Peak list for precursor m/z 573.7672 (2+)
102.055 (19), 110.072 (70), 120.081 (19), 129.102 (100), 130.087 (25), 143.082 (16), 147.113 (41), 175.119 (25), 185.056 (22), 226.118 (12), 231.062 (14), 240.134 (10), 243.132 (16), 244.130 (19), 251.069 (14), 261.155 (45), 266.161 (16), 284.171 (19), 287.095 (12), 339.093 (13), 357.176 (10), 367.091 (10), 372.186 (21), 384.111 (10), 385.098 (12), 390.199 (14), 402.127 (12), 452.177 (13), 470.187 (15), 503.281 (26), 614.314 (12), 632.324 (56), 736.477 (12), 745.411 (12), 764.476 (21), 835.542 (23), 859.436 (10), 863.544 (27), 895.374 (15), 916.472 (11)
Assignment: DN[Deamidated]GNIELENK
Match confidence: 0.98
Other candidates: none in contention
Modified residues: deamidation on N2
Elemental formula: C46H75N13O21
Calculated monoisotopic mass: 1145.5200 Da
Precursor error: -0.2 ppm
Explained intensity: 53%
Bond coverage: 7 of 9
Protein match: Ubiquitin carboxyl-terminal hydrolase 16 (USP16, Q9Y5T5)
Organism: Homo sapiens
Peak labels: 129.102 [y1-H2O]; 632.324 [y5]; 261.155 [y2]; 147.113 [y1]; 503.281 [y4]; 130.087 [y1-NH3]; 372.186 [y3-H2O]; 102.055 [immonium E]; 244.130 [y2-NH3]; 390.199 [y3]; 231.062 [b2]; 614.314 [y5-H2O]; 745.411 [y6]; 385.098 [b4-NH3]; 402.127 [b4]; 916.472 [y8]; 384.111 [b4-H2O]; 357.176 [NIE internal]

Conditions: Species of origin: Homo sapiens. Conditions of this sample: strain: VCaP; material: prostate cancer cell line. enzyme=trypsin. The peptide ions were fragmented by HCD; the mass spectrometer was Q Exactive Plus.